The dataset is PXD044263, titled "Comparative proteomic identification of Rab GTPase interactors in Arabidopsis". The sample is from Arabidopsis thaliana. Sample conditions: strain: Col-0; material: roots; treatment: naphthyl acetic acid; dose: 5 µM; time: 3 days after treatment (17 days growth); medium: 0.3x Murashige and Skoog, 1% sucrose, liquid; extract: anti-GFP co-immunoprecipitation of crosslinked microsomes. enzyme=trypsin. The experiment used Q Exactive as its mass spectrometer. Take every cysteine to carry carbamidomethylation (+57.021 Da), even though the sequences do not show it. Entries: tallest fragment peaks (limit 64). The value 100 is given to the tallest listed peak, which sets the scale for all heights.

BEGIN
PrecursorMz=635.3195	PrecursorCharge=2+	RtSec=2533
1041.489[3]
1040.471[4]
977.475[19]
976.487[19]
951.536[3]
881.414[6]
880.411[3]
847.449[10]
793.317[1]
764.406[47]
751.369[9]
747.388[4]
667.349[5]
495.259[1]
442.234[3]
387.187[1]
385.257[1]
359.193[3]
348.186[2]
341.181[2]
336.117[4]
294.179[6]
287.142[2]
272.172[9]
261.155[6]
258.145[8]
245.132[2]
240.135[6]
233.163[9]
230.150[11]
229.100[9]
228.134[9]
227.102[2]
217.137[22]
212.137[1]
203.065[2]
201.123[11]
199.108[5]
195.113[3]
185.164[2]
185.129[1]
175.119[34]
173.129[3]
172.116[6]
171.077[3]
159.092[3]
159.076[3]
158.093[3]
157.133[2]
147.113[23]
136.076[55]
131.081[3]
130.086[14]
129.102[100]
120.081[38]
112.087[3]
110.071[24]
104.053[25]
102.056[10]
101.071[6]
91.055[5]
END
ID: TKEM(+15.99)PPTFFR - 99%
Monoisotopic mass: 1268.6223 Da | Precursor error: +1.7 ppm | Intensity explained: 34% | Bond coverage: 5 of 9
What each peak is:
102.056,imm E
104.053,imm M
112.087,imm R-17
120.081,imm F
158.093,y1-17
175.119,y1
212.137,b2-18
230.150,b2
341.181,b3-18
359.193,b3
667.349,y5
747.388,y6-17
764.406,y6
847.449,y7-64
976.487,y8-64
1040.471,y8